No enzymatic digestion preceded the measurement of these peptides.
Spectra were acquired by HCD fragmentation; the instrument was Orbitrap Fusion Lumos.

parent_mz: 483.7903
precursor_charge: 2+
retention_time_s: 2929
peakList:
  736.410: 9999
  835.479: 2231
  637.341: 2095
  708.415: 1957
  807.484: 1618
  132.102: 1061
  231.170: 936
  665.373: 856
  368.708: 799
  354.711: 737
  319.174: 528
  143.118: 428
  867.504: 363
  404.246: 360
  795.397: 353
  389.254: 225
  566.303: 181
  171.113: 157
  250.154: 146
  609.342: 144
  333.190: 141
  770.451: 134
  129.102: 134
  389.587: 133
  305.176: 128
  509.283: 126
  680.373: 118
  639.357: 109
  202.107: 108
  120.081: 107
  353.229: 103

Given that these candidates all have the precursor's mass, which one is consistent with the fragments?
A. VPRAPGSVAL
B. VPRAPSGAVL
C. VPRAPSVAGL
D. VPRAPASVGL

B

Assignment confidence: 99%
Annotation: 132.102 (y1), 231.170 (y2), 770.451 (y8), 867.504 (y9), 353.229 (b3), 665.373 (b7), 333.190 (b7++), 736.410 (b8), 368.708 (b8++), 835.479 (b9), 708.415 (a8), 807.484 (a9), 143.118 (int(AV-CO)), 171.113 (int(AV)), 509.283 (int(PRAPS)), 566.303 (int(PRAPSG))